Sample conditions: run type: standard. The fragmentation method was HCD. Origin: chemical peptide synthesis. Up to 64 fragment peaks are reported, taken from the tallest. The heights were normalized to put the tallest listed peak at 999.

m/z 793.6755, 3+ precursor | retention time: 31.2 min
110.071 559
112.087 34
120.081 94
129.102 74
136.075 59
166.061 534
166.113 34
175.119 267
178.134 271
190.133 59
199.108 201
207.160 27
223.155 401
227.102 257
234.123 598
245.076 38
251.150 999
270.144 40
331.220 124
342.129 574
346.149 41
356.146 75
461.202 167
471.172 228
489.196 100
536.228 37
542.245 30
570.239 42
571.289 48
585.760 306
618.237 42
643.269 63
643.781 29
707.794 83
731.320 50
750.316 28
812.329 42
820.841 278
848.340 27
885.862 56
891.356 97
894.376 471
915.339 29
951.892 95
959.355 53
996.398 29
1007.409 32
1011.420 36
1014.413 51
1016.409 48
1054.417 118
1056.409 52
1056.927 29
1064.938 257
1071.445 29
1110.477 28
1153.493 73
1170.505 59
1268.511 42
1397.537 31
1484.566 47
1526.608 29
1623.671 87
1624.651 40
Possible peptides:
  LHPEDFPEEDVYC[Carbamidomethyl]C[Carbamidomethyl]GAERR | near certain
Calculated monoisotopic mass: 2378.0056 Da; Explained intensity: 72%
Ions assigned: [(110.071, "immonium H"), (112.087, "immonium R-NH3"), (120.081, "immonium F"), (136.075, "immonium Y"), (166.113, "y2^2"), (175.119, "y1"), (199.108, "internal PE-CO"), (223.155, "a2"), (227.102, "internal PE"), (245.076, "internal ED"), (251.150, "b2"), (331.220, "y2"), (342.129, "internal PED"), (356.146, "internal PEE"), (471.172, "internal PEED"), (489.196, "internal PEDF"), (536.228, "y8^2"), (570.239, "internal PEEDV"), (571.289, "y5-NH3"), (585.760, "y9^2"), (643.269, "y10^2"), (707.794, "y11^2"), (731.320, "y6-NH3"), (812.329, "y13-NH3^2"), (820.841, "y13^2"), (885.862, "y14-NH3^2"), (891.356, "y7-NH3"), (894.376, "y14^2"), (951.892, "y15^2"), (1007.409, "y16-H2O^2"), (1016.409, "y16^2"), (1054.417, "y8-NH3"), (1064.938, "y17^2"), (1071.445, "y8"), (1153.493, "y9-NH3"), (1170.505, "y9"), (1268.511, "y10-NH3"), (1526.608, "y12-NH3")]